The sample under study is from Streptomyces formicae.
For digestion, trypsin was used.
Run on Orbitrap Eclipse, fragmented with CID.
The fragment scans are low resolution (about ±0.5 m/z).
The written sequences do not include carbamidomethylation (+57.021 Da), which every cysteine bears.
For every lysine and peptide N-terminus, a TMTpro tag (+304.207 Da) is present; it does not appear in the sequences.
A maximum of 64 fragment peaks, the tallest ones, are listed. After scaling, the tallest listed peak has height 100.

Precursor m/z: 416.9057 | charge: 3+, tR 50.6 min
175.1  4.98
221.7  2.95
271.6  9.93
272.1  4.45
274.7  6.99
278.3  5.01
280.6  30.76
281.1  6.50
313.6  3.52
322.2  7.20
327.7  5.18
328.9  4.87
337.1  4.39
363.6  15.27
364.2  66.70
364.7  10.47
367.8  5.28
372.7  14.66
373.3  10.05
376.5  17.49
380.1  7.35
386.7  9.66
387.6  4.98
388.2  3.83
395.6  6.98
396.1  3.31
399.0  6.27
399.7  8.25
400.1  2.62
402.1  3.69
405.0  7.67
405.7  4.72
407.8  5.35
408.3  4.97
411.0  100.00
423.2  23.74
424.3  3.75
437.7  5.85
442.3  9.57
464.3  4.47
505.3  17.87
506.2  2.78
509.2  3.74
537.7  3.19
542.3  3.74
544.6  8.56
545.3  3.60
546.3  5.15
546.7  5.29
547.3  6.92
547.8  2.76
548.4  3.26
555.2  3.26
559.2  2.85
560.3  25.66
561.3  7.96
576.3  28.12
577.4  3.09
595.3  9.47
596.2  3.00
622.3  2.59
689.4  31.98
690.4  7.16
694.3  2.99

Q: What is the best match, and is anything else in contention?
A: AEALHTFR (high)

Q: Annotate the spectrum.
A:
y1: 175.1
y4-H2O++: 271.6
y4++: 280.6
y2: 322.2
y6-H2O++ or y6-NH3++: 364.2
y6++: 372.7
precursor-H2O+++: 411.0
y3: 423.2
y3 M+1: 424.3
b6++: 464.3
b2: 505.3
b2 M+1: 506.2
y4: 560.3
y4 M+1: 561.3
b3: 576.3
b3 M+1: 577.4
b4: 689.4
b4 M+1: 690.4